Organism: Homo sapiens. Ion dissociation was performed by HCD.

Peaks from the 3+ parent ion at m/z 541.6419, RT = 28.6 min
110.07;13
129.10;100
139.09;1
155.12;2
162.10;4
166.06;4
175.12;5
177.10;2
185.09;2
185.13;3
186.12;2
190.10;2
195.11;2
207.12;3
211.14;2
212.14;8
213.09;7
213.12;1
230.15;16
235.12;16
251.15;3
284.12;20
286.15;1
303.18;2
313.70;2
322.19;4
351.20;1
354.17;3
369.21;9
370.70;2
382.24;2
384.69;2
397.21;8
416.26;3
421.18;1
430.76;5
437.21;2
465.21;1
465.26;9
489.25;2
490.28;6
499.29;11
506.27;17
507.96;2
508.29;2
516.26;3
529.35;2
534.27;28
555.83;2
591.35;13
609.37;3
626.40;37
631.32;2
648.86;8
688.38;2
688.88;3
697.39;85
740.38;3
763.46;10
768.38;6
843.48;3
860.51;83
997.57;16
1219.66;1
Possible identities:
- TKPDAIHPHPLLQR	99%
Calculated mass: 1621.9053 Da | Matched intensity: 72% | Measured neutral mass: 1621.904 Da | Residues the ladder does not order: none
Assignments: 697.39 y12(2+), 860.51 y7, 626.40 y5, 534.27 PDAIH internal, 284.12 PDA internal, 997.57 y8, 235.12 HP internal, 230.15 b2, 591.35 y10(2+), 110.07 H immonium, 499.29 y8(2+), 763.46 y6, 465.26 y12(3+), 397.21 PDAI internal, 212.14 b2-H2O, 648.86 y11(2+), 213.09 PD internal, 430.76 y7(2+), 175.12 y1, 322.19 AIH internal, 609.37 y5-NH3, 185.13 AI internal, 207.12 HP-CO internal, 416.26 y3, 688.88 y12-NH3(2+), 843.48 y7-NH3, 251.15 IH internal, 688.38 y12-H2O(2+), 508.29 y13(3+) isotope, 631.32 PDAIHP internal, 437.21 DAIH internal, 313.70 y5(2+), 529.35 y4, 185.09 PD-CO internal, 507.96 y13(3+), 382.24 y6(2+), 211.14 PL internal, 303.18 y2, 555.83 y9(2+), 213.12 b2-NH3, 286.15 y2-NH3